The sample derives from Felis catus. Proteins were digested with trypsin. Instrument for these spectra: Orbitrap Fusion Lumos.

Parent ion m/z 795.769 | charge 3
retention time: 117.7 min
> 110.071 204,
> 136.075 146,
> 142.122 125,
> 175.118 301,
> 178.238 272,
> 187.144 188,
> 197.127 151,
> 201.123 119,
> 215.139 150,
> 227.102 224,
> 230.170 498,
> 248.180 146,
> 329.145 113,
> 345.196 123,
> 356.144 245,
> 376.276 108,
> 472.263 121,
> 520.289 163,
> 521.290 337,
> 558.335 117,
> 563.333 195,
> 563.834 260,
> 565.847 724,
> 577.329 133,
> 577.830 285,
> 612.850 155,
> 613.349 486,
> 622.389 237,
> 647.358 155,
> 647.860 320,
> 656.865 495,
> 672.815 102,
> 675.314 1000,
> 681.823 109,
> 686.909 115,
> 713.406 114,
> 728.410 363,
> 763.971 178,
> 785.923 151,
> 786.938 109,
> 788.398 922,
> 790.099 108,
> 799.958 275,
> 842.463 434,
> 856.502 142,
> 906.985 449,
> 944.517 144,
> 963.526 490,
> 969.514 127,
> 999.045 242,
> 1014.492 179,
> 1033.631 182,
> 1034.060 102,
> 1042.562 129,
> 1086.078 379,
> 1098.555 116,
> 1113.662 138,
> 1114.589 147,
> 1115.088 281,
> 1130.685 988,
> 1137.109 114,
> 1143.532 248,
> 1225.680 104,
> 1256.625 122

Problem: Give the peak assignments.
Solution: whole tag (230.17), y14^2 (963.53), y13^2 (906.99), y12^2 (842.46), y17^2 (1086.08), y10^2 (728.41), y1 (175.12), y15^2 (999.05), a2 (187.14), b2-H2O (197.13), y11^2 (785.92), b2 (215.14), imm. Y (136.08), y16^2 (1042.56), y8 (969.51), y5 (558.34), y9 (1098.56)

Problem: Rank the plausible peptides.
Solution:
#1 LTSSALELDK(tmt)EYTFGQVVR - 99%